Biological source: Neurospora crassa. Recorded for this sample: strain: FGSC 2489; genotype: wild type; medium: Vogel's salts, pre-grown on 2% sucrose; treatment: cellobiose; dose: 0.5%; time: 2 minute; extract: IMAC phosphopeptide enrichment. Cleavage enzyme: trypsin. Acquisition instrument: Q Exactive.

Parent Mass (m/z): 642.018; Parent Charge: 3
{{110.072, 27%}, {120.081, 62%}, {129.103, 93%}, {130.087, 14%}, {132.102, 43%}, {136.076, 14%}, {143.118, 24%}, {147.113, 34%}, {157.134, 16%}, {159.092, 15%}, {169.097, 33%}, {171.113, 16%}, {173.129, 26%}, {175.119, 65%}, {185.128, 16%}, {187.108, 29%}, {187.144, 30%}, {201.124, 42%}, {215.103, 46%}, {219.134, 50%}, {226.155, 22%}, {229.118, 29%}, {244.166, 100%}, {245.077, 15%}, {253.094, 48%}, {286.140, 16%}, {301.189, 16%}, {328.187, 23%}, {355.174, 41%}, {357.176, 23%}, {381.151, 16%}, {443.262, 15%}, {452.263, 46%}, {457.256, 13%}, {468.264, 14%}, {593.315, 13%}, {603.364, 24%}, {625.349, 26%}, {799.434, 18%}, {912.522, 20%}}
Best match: VDLAGIDEAKINEIAQPK
Confidence: 0.90
Mods: none | Elemental formula: C84H142N22O29 | Matched intensity: 37% | Cleavages seen: 7 of 17 | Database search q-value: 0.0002 | Source protein: 60S ribosomal protein L6 (NCU02707, Q7SH22) | Neutral mass: 1923.032 Da | Stretches of unproven order: V1-D2, A4-K10, N12-I14, A15-Q16
Matched peaks: 244.17 is y(2)+; 129.10 is y(1)-H2O+; 215.10 is b(2)+; 147.11 is y(1)+; 187.11 is a(2)+; 357.18 is INE internal; 328.19 is b(3)+; 226.16 is y(2)-H2O+; 912.52 is y(8)+; 799.43 is y(7)+; 286.14 is GID internal; 443.26 is y(4)+; 130.09 is y(1)-NH3+